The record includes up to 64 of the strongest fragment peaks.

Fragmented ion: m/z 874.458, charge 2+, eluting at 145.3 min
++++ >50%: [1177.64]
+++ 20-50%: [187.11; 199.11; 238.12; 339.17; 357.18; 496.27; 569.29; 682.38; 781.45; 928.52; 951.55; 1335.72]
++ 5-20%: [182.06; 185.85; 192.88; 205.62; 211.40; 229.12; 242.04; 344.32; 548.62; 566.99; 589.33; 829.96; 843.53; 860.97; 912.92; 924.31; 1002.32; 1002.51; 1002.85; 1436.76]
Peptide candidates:
1. DVPTGTPEGLVISSFTK: strong, 90%
Calculated monoisotopic mass: 1746.9040 Da
Explained intensity: 55%
Bond coverage: 7 of 16
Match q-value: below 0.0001
Protein: Porphobilinogen deaminase (hemC, Q8KCJ4)
Position in protein: 83-99
Neutral mass: 1746.901 Da
Order not shown by the fragments: D1-P3, G5-T6, P7-E8, G9-L10, S13-K17
Peak assignments: y11 1177.64, internal PT 199.11, a2 187.11, y5 569.29, y6 682.38, y7 781.45, internal PTGT 357.18, y13 1335.72, internal PEGLV 496.27, y9 951.55, y14 1436.76, y11^2+ 589.33

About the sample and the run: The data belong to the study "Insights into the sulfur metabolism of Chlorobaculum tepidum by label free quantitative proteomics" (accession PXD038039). Sample organism: Chlorobaculum tepidum TLS. Recorded for this sample: material: whole cell lysate; time: 40 hours post incubation. Enzyme: trypsin. MS2 fragmentation method: HCD.